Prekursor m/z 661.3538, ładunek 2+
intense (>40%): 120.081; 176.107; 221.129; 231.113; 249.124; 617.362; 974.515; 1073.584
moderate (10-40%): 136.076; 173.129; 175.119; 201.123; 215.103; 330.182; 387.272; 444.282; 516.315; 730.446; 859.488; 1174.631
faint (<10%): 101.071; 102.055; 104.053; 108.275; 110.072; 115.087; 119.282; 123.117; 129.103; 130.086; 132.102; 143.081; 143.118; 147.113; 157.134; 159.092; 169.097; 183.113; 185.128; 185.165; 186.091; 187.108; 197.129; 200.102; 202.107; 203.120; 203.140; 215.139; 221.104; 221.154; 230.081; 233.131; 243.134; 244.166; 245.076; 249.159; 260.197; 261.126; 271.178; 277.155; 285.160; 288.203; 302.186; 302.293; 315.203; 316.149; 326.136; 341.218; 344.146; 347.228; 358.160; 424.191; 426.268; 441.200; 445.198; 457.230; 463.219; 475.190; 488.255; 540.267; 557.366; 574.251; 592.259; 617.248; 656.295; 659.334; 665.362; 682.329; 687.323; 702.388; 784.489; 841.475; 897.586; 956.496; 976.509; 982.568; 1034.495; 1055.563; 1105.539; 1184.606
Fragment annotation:
ion	m/z
imm. E	102.055
imm. F	120.081
int. TV-CO	173.129
y1	175.119
int. TV-H2O	183.113
int. VD-CO	187.108
int. LT-H2O	197.129
int. TV	201.123
int. VD	215.103
int. LT	215.139
a2	221.129
b2-H2O	231.113
int. EL	243.134
int. DE	245.076
b2	249.124
y2-NH3	271.178
y2	288.203
int. TVD	316.149
int. VDE-H2O	326.136
b3-H2O	330.182
int. VDE	344.146
int. DEL	358.160
y3	387.272
int. VDEL	457.230
b4	463.219
y4	516.315
b5-H2O	574.251
b5	592.259
y5	617.362
y6	730.446
y7-H2O	841.475
y7	859.488
y8-H2O	956.496
y8	974.515
y9	1073.584
y10	1174.631
Plausible peptides:
  FTVDELTEVIR (prob. 99%)
PTMs: none
Monoisotopic mass: 1320.6925 Da
Error: +0.4 ppm
Share of listed intensity explained: 75%
Cleavages seen: 10 of 10
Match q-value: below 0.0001
Protein match: Uncharacterized protein (Esi_0144_0049, D7FKI3)
Protein's organism: Ectocarpus siliculosus
Neutral mass: 1320.693 Da
Likely interfering peptide: LYM[Oxidation]INLIPSLK, charge 2, m/z 660.88; its peaks: y1 147.113, y2 260.197, b2 277.155, y3 347.228, b3 424.191, y4 444.282, y5 557.366, y7 784.489

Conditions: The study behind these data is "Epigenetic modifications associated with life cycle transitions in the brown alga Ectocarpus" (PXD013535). This sample is of Ectocarpus siliculosus origin. Sample conditions: strain: Ec32; material: histones from isolated nuclei; extract: acid-extracted histones, SDS-PAGE gel band, protease digest. Proteins were digested with trypsin. Instrument used: Q Exactive HF-X. Fragmentation used: HCD.